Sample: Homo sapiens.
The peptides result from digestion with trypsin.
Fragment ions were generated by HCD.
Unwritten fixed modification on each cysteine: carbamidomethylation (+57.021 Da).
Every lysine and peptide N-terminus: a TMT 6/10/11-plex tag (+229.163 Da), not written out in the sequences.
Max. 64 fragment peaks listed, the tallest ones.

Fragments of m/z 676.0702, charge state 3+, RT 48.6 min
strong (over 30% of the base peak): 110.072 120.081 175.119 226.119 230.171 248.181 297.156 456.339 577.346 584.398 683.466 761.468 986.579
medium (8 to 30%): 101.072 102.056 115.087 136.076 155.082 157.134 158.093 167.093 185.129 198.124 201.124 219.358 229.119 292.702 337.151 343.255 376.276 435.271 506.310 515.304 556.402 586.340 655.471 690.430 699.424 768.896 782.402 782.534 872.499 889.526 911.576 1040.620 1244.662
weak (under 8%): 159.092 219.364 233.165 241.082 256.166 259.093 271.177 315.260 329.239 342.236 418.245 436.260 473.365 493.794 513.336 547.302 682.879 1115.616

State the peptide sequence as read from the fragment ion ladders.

Precursor (3+) at m/z 676.0702: neutral mass 2025.189 Da.

In the y series, reading runs from the C-terminus and begins at water plus a proton (19.018):
y1 175.119: +156.101 = R
y3 435.271: +260.152 = possibly F + L/I
y4 506.310: +71.039 = A
y5 577.346: +71.036 = A
y6 690.430: +113.084 = L/I
y7 761.468: +71.038 = A
y8 889.526: +128.058 = Q
y9 986.579: +97.053 = P
y10 1115.616: +129.037 = E
y11 1244.662: +129.046 = E
Interval from the last y ion to the full peptide (MH+): 781.53 = an open gap

b series, read from the N-terminus, beginning at a proton (1.007):
b1 343.255: +342.248 = L/I with the terminal +229.16
b2 456.339: +113.084 = L/I
b3 584.398: +128.059 = Q
b4 683.466: +99.068 = V
b5 782.534: +99.068 = V
b6 911.576: +129.042 = E
b7 1040.620: +129.044 = E

So far the sequence reads LLQVVEEPQALAA[gap 260.152]R, with masses in place of the unread parts. Leu and Ile weigh the same, so both are written L.

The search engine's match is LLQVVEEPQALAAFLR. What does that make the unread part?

Gap 260.152 -> FL (260.152)
Whole peptide: calculated 2025.183 Da, measured 2025.189.

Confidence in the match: near certain, 99%
Labelled peaks: 175.119 y1+ | 435.271 y3+ | 506.310 y4+ | 577.346 y5+ | 690.430 y6+ | 761.468 y7+ | 889.526 y8+ | 986.579 y9+ | 493.794 y9++ | 1115.616 y10+ | 1244.662 y11+ | 343.255 b1+ | 456.339 b2+ | 584.398 b3+ | 683.466 b4+ | 782.534 b5+ | 911.576 b6+ | 1040.620 b7+ | 158.093 y1-NH3+ | 271.177 y2-NH3+ | 418.245 y3-NH3+ | 872.499 y8-NH3+ | 315.260 a1+ | 556.402 a3+ | 655.471 a4+ | 157.134 internal AL-CO | 185.129 internal AL | 198.124 internal PQ-CO | 201.124 internal VE-CO | 226.119 internal PQ | 229.119 internal VE | 241.082 internal EE-H2O | 256.166 internal ALA | 259.093 internal EE | 297.156 internal PQA | 101.072 immonium Q | 102.056 immonium E | 120.081 immonium F | 230.171 intact tag